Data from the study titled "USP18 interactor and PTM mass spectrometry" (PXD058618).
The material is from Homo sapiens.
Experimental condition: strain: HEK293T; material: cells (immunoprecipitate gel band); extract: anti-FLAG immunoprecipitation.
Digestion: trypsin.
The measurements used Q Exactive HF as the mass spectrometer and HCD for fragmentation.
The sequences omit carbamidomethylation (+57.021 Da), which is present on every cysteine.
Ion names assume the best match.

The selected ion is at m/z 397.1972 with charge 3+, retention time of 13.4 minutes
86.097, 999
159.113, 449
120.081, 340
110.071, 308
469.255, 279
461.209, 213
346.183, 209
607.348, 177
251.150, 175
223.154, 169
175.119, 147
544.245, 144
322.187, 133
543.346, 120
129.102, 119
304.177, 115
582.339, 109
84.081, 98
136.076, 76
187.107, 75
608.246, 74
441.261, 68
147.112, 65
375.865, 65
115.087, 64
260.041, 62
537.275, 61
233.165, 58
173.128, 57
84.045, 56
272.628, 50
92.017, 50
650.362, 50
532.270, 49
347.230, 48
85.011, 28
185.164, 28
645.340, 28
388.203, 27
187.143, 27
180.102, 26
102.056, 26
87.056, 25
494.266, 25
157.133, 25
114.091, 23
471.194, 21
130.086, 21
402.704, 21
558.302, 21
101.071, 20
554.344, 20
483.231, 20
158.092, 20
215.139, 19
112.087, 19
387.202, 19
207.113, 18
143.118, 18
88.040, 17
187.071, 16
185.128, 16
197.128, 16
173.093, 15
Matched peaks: 175.119 [y1 +R] | 346.183 [y3 +GN] | 461.209 [y4 +D] | 608.246 [y5 +M[Oxidation]] | 251.150 [b2 +HI] | 322.187 [b3 +A] | 469.255 [b4 +F] | 582.339 [b5 +I] | 158.092 [y1-NH3] | 544.245 [y5-CH4SO] | 304.177 [b3-H2O] | 223.154 [a2] | 441.261 [a4] | 554.344 [a5] | 375.865 [prec-CH4SO³⁺] | 157.133 [IA-CO internal] | 185.128 [IA internal] | 86.097 [immonium L/I] | 87.056 [immonium N] | 88.040 [immonium D] | 110.071 [immonium H] | 112.087 [immonium R-NH3] | 120.081 [immonium F]
Best candidate: HIAFIM[Oxidation]DGNR
Probability: 99%
PTMs: oxidation on M6; Molecular formula: C51H80N16O15S; Theoretical neutral mass: 1188.5710 Da; Precursor mass error: -1.0 ppm; Matched intensity: 62%; Bonds covered: 7 of 9; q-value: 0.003; Protein match: Dehydrodolichyl diphosphate synthase complex subunit DHDDS (DHDDS, Q86SQ9)